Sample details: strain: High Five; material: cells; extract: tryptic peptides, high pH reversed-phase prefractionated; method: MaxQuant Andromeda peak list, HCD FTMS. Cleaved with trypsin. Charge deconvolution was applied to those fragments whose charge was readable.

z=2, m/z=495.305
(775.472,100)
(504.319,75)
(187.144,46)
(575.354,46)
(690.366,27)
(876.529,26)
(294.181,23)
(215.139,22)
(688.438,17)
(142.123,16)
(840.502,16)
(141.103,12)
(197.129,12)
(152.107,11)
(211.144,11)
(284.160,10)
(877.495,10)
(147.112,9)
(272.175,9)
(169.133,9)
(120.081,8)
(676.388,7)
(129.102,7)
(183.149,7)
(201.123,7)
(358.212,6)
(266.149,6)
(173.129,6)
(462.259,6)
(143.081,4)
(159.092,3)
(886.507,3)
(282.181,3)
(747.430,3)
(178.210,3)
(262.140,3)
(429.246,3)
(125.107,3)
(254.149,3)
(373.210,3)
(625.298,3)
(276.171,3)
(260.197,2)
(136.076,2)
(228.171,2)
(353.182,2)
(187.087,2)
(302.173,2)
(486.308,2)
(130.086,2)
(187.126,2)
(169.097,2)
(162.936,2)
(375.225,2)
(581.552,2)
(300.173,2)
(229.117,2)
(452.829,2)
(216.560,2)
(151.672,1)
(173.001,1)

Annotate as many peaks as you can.
120.081 → immonium F
129.102 → y1-H2O
130.086 → y1-NH3
141.103 → int AP-CO
147.112 → y1
169.097 → int AP
173.129 → int SL-CO
183.149 → int PI-CO
187.144 → a2
197.129 → b2-H2O
201.123 → int SL
211.144 → int PI
215.139 → b2
276.171 → y2-H2O
282.181 → int LAP
284.160 → b3-H2O
294.181 → y2
302.173 → b3
358.212 → int PIF
373.210 → int TSLA
429.246 → int APIF
486.308 → y4-H2O
504.319 → y4
575.354 → y5
688.438 → y6
775.472 → y7
876.529 → y8

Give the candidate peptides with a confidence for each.
LTSLAPIFK (0.99)

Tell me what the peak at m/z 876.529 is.
What appears at m/z 876.529 is y8, namely the last 8 residues (TSLAPIFK), charge 1+.

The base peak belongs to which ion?
Ion: y7. m/z: 775.472. Corresponds to the last 7 residues (SLAPIFK), charge 1+.

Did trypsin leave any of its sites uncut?
There are none.